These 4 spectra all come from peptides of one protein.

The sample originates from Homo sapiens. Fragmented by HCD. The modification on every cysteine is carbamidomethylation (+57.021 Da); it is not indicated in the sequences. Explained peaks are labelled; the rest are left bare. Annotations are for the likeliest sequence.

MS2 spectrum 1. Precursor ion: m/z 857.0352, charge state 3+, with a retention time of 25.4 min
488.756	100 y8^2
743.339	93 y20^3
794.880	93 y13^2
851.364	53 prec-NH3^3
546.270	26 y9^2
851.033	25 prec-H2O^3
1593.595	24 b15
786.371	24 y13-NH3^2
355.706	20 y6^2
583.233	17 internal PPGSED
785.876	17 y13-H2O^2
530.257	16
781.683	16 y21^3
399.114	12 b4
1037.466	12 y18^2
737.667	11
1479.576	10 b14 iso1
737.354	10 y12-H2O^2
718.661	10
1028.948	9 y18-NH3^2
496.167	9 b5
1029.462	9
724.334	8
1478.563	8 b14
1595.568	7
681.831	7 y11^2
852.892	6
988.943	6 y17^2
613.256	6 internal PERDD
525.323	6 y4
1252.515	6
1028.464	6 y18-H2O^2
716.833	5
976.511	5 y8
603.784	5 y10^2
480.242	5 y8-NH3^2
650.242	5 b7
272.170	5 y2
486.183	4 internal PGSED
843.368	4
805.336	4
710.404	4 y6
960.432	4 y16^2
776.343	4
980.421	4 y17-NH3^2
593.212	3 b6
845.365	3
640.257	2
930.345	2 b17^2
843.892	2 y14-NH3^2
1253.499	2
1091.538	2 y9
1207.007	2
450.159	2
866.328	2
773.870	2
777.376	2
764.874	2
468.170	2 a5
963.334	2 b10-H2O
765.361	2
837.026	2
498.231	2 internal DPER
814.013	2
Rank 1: [Gln->pyro-Glu]-QDDGPPGSEDPERDDHEGQPRPR
Chance of being right: 99%

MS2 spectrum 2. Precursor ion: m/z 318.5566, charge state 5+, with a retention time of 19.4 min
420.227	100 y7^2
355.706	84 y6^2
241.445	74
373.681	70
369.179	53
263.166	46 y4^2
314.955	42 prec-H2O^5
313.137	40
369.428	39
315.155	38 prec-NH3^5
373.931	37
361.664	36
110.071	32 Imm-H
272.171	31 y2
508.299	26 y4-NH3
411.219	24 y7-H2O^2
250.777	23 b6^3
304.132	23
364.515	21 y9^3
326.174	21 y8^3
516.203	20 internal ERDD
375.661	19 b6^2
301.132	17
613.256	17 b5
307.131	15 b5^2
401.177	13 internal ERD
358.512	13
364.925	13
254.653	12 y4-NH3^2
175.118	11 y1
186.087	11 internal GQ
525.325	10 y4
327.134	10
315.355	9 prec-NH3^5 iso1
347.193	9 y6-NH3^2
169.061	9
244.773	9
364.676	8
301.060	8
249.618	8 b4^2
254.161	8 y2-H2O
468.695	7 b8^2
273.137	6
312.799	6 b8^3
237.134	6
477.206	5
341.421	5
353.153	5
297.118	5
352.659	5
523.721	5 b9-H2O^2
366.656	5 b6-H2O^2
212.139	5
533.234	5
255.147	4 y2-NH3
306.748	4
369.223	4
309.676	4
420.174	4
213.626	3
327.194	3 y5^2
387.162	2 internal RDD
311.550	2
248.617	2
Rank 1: PERDDHEGQPRPR
Chance of being right: 99%

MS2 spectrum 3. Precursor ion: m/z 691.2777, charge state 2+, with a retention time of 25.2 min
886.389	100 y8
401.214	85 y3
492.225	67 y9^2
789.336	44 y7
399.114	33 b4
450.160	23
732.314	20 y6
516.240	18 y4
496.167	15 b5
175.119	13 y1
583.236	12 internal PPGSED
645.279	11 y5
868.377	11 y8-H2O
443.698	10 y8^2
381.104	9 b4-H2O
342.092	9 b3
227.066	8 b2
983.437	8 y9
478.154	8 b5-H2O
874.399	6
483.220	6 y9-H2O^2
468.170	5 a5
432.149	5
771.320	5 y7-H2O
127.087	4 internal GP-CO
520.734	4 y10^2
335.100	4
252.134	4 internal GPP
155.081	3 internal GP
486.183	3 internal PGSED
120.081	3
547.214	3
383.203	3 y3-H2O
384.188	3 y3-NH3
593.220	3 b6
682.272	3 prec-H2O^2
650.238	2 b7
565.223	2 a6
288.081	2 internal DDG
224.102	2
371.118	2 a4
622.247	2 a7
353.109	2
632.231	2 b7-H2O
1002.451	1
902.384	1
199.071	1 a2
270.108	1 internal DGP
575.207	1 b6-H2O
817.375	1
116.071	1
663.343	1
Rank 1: [Gln->pyro-Glu]-QDDGPPGSEDPER
Chance of being right: 99%

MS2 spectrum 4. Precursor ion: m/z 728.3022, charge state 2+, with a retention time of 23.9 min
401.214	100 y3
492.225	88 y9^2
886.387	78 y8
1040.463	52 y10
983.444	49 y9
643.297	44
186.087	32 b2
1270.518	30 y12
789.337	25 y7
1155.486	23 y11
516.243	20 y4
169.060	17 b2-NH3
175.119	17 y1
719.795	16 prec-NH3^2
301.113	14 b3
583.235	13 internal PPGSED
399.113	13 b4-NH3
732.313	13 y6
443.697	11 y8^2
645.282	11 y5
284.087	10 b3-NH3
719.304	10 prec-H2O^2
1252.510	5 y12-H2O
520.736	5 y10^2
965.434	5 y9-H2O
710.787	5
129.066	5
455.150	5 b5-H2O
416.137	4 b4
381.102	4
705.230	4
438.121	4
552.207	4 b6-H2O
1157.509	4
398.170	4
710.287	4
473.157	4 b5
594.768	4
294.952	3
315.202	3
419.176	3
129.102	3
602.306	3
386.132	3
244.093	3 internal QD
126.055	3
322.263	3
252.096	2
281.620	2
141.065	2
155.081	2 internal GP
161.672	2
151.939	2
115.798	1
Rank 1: GQDDGPPGSEDPER
Chance of being right: 99%

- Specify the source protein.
  Neurexophilin-3 (NXPH3, O95157).

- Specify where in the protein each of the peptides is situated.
  GQDDGPPGSEDPER (22-35), QDDGPPGSEDPER (23-35), QDDGPPGSEDPERDDHEGQPRPR (23-45), PERDDHEGQPRPR (33-45).

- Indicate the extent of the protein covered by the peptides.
  24 of its 252 residues (10%).